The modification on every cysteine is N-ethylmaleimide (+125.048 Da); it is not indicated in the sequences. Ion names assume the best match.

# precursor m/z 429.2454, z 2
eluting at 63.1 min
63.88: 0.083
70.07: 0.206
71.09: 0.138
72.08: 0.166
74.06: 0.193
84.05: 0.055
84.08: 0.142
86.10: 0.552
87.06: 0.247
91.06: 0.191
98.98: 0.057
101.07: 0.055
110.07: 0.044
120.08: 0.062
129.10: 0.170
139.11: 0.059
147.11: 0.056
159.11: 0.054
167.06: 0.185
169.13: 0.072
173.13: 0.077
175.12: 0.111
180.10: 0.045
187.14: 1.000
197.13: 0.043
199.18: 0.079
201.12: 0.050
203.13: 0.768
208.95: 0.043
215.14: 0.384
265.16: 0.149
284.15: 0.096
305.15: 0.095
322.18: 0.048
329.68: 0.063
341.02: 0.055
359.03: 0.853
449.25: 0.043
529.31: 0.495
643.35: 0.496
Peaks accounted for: 175.12 = y1 +R, 529.31 = y5, 265.16 = y5++, 643.35 = y6 +N, 322.18 = y6++, 215.14 = b2 +TL, 197.13 = b2-H2O, 74.06 = a1, 187.14 = a2, 70.07 = imm. P, 86.10 = imm. L/I, 87.06 = imm. N
ID: TLNPSGLR
Match confidence: 90%
Monoisotopic mass: 856.4767 Da
Matched intensity: 50%
Bonds covered: 3 of 7
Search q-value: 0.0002
Residues the ladder does not order: T1-L2, P4-L7

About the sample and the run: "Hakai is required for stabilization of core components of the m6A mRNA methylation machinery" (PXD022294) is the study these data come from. Taxon: Drosophila melanogaster. Digestion was done with trypsin. Setup: Q Exactive Plus, HCD.